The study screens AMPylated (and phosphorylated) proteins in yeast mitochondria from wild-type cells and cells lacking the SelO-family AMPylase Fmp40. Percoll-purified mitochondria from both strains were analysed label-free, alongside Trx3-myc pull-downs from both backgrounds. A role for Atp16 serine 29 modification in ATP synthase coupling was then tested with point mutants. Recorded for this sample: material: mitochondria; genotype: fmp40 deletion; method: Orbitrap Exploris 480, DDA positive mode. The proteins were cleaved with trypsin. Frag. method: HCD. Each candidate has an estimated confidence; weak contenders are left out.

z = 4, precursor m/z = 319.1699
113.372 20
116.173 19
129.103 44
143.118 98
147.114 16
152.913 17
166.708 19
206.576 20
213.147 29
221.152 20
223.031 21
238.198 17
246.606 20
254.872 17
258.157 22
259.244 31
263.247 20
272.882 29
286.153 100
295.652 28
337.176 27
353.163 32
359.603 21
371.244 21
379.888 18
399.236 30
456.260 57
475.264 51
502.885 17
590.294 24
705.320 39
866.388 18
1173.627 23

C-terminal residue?
K, lysine.

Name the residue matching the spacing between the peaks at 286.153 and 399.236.
The spacing of 113.083 matches leucine or isoleucine (L/I), whose residue mass is 113.084.

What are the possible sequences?
RELGIDDGRDK
ID confidence: 0.99

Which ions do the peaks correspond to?
129.103 -> y1-H2O, 147.114 -> y1, 258.157 -> a2, 286.153 -> b2, 295.652 -> y5++, 353.163 -> y6++, 371.244 -> a3, 399.236 -> b3, 456.260 -> b4, 475.264 -> y4, 590.294 -> y5, 705.320 -> y6

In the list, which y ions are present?
y1, y4, y5 and y6.

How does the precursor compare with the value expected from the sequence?
Computed m/z 319.1678, giving +6.5 ppm error.

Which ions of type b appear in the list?
b2, b3 and b4.

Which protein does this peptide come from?
Lon protease homolog, mitochondrial (PIM1, P36775), residues 515 to 525.